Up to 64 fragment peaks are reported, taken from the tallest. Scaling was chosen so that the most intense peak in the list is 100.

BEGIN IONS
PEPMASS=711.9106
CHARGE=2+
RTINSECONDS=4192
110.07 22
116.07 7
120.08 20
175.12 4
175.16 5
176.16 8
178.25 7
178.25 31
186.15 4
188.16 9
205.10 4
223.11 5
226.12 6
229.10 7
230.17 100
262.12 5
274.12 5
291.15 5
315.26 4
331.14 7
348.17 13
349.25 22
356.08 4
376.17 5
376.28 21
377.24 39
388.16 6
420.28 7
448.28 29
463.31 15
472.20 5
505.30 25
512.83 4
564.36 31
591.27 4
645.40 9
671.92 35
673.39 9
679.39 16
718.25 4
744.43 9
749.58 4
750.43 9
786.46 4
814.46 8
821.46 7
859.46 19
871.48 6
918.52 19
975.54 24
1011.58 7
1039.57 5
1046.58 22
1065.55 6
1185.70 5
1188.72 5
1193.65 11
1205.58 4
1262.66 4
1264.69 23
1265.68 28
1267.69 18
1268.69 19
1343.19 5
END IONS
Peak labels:
  120.08 immonium F
  226.12 int(AGP)
  230.17 cleaved tag
  349.25 a(1)
  376.28 y(1)
  377.24 b(1)
  420.28 a(2)
  448.28 b(2)
  463.31 y(2)
  505.30 b(3)
  564.36 y(3)
  645.40 a(5)
  673.39 b(5)
  679.39 y(4)
  744.43 b(6)
  750.43 y(5)
  821.46 y(6)
  859.46 b(7)
  918.52 y(7)
  975.54 y(8)
  1046.58 y(9)
Proposed sequence: [+229.1629]-FAGPAADTSK[+229.1629] (confidence 99%)
Modified residues: a TMT 6/10/11-plex tag on the N-terminus and a TMT 6/10/11-plex tag on K10
Mass error: +10.3 ppm
Precursor neutral mass: 1421.807 Da
Order not shown by the fragments: none

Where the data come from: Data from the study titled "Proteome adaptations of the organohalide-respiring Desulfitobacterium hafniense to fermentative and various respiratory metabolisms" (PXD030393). The biological source of the sample is Desulfitobacterium hafniense DCB-2. Sample details: strain: DCB-2; material: cells; extract: OFF-Gel peptide fraction; fraction: 04. Proteins were subjected to digestion with trypsin. Setup: Orbitrap Fusion Lumos, HCD.